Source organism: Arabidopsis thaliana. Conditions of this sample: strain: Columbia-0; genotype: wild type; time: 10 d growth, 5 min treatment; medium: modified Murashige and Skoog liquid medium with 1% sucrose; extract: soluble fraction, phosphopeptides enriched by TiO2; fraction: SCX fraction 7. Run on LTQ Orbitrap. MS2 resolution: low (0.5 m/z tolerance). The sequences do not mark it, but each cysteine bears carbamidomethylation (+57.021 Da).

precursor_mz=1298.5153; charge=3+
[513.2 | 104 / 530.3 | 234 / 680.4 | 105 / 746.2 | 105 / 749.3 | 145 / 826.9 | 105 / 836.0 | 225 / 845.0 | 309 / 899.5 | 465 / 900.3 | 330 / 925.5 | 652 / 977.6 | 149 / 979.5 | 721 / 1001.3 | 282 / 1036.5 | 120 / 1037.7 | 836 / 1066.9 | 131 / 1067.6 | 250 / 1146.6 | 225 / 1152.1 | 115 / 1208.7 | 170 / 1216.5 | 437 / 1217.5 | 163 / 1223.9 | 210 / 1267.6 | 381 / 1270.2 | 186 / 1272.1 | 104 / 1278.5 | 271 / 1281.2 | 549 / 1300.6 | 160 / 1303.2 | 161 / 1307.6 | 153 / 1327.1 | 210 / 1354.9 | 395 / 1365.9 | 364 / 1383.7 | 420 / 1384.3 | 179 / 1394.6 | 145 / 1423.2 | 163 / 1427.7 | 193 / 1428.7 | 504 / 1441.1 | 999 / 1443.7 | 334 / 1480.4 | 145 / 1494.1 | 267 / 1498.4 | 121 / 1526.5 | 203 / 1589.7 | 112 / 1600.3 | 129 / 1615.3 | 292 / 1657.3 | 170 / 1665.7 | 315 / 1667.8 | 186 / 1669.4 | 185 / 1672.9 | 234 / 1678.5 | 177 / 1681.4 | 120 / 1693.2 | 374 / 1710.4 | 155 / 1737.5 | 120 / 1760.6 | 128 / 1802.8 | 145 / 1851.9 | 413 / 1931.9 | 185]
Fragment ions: -
What it could be: unknown